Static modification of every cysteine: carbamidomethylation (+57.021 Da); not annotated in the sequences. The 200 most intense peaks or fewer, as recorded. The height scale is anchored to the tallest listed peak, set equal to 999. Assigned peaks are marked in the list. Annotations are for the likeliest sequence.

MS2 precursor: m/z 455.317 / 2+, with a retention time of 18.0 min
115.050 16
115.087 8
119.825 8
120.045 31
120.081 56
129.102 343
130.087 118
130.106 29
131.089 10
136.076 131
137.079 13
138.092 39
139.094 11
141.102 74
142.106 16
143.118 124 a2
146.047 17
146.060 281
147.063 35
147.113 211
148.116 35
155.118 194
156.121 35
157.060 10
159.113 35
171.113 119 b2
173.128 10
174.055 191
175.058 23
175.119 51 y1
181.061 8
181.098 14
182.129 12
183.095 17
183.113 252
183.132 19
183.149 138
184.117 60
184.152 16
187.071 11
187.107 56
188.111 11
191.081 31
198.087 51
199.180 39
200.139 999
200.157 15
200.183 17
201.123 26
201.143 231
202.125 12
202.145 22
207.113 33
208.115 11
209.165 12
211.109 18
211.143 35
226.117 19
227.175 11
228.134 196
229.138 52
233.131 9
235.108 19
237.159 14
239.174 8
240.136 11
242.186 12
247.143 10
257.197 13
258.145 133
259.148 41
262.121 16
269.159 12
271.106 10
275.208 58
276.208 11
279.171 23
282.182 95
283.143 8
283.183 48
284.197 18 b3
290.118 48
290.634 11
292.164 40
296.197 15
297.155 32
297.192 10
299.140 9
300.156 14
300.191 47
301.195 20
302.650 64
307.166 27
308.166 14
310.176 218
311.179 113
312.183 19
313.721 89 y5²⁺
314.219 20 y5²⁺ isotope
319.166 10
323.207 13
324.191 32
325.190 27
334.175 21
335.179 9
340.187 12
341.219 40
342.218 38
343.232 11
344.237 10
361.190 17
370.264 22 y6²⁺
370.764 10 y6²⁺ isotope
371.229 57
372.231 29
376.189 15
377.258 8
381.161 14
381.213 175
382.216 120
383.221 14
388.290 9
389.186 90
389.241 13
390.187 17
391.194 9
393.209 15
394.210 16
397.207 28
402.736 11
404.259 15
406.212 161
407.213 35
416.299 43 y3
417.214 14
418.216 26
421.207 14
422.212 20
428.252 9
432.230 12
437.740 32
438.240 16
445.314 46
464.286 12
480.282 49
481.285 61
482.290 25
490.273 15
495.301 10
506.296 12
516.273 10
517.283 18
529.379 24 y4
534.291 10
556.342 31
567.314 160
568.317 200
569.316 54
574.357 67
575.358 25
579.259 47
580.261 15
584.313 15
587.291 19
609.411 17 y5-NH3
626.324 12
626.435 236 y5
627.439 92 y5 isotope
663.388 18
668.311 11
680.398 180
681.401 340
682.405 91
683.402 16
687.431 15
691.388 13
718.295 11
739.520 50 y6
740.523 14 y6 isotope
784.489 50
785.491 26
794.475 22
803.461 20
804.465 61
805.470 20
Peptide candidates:
- GILPILKR, probable
Calculated mass: 908.6171 Da
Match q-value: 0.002
Source protein: assimilatory sulfite reductase (ferredoxin) (LOC100821707, A0A2K2D9J6)

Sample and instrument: Species of origin: Brachypodium distachyon. Experimental condition: material: leaf; health: healthy; extract: co-immunoprecipitation eluate, in-gel trypsin digest. The sample was digested using trypsin. MS/MS on Q Exactive HF, fragmentation by HCD.